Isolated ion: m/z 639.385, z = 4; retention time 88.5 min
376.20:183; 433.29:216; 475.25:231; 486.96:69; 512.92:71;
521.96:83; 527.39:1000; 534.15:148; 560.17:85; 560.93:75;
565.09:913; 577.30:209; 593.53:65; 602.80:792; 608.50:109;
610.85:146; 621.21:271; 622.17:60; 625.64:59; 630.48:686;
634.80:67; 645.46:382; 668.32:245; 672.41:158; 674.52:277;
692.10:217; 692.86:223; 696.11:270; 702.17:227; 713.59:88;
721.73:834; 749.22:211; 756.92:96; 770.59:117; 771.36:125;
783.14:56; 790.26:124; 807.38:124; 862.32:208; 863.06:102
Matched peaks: 376.20 (y1 +K(+229.16)), 433.29 (y2 +G), 534.15 (y3 +T), 621.21 (y4 +S), 749.22 (y5 +Q), 862.32 (y6 +L), 756.92 (y17^3+), 672.41 (b9^2+), 721.73 (b10^2+ +V), 790.26 (b11^2+ +H), 527.39 (b11^3+), 565.09 (b12^3+ +I), 602.80 (b13^3+ +L), 645.46 (b14^3+ +Q), 674.52 (b15^3+ +S), 634.80 (prec-H2O^4+), 622.17 (y4 13C)
Candidate peptides:
  (+229.16)-GK(+229.16)EEVASALVHILQSTGK(+229.16) | near certain
Formula: C105[13C]12H199N26[15N]3O33
Monoisotopic mass: 2553.5099 Da
Order taken from the database: K2-L9

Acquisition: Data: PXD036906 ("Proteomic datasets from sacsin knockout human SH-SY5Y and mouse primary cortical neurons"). The sample is from Mus musculus. Cleavage enzyme: trypsin. MS2 fragmentation method: CID. Fragment tolerance: 0.5 m/z.